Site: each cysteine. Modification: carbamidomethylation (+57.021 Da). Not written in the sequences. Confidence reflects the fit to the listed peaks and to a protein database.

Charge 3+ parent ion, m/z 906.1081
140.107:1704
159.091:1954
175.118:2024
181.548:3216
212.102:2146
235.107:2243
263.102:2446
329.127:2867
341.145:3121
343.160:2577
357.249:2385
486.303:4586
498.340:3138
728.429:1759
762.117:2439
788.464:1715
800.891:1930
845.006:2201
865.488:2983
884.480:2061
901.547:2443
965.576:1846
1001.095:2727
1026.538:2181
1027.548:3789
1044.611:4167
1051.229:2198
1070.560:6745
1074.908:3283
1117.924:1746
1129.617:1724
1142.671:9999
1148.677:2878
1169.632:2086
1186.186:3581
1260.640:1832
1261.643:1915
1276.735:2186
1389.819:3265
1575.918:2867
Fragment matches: y1 = 175.118, y4 = 498.340, y7 = 884.480, y8 = 1070.560, y9 = 1169.632, b2 = 263.102, a2 = 235.107, immonium W = 159.091
First choice: DFVEAPSQMLENWVWEQEPLLR - 0.90
Elemental formula: C124H182N30O37S; Mass error: +0.8 ppm; Share of listed intensity explained: 20%
Probable co-eluting peptide: VSCSPVSAQLLSVLQGLLHLEPTLR, charge 3, m/z 906.50; its peaks: y4 = 486.303, y6 = 728.429, y7 = 865.488, y10 = 1148.677, y11 = 1276.735, y12 = 1389.819, y14 = 1575.918

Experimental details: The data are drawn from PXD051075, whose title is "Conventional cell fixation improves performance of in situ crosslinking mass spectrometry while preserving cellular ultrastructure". Species in the dataset: Escherichia coli and Homo sapiens. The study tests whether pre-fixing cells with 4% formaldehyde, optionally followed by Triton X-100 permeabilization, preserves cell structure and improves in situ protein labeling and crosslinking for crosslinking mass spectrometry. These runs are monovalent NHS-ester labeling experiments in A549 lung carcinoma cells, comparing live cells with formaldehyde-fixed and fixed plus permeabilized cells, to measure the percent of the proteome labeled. Conditions of this sample: strain: A549; material: cells; treatment: no fixation; dose: 1 mM labeling reagent; time: 30 min labeling; medium: Ham's F-12K with 10% FBS. The proteins were cleaved with trypsin. The instrument in this experiment was Orbitrap Eclipse; ions were fragmented by HCD.